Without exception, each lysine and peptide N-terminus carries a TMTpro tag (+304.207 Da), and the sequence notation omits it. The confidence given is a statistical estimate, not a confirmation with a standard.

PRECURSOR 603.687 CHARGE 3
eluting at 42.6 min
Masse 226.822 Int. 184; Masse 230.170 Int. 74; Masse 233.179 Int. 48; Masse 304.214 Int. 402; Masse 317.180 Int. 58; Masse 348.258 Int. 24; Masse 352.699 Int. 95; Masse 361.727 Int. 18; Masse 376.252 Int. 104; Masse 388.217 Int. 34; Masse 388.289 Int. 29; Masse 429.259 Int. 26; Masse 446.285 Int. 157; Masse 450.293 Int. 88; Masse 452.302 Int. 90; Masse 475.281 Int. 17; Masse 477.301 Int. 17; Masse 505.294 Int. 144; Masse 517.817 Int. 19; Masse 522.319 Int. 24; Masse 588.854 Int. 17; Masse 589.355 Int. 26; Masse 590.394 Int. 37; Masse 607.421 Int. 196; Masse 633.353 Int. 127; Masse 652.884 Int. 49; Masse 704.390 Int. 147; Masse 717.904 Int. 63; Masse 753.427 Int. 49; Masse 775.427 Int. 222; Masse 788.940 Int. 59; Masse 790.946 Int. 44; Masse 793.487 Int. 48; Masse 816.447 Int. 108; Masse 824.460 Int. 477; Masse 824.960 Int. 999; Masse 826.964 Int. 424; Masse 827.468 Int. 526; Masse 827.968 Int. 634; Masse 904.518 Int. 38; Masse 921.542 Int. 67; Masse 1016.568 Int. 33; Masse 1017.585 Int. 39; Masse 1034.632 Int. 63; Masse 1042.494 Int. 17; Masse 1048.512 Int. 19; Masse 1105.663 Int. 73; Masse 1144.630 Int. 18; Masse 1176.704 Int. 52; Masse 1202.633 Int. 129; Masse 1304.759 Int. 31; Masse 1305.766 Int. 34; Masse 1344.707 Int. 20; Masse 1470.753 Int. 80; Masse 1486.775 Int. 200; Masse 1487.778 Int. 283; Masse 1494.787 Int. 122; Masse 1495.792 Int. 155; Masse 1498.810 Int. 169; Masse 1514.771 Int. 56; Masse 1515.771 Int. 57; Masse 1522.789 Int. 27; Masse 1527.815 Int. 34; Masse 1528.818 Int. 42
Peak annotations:
y2 +KR	607.42
y2++	304.21
y3++ +D	361.73
y4 +A	793.49
y5 +Q	921.54
y6 +L	1034.63
y6++	517.82
y7 +A	1105.66
y8 +A	1176.70
y8++	588.85
y9 +Q	1304.76
y9++	652.88
b1 +A	376.25
b2 +E	505.29
b3 +Q	633.35
b4 +A	704.39
b5 +A	775.43
b7 +LQ	1016.57
b9 +AD	1202.63
y2-NH3	590.39
y5-NH3	904.52
a1	348.26
a2	477.30
y9 isotope	1305.77
Proposed sequence: AEQAALQADKR
Reliability: confident
Mods: only the fixed ones; Formula: C65[13C]14H135N19[15N]4O24; Theoretical neutral mass: 1808.0401 Da; Bond coverage: 9 of 10; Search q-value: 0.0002; Observed mass: 1808.039 Da; Order taken from the database: K10-R11

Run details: The proteins underwent trypsin digestion. The peptides were measured on Orbitrap Fusion Lumos.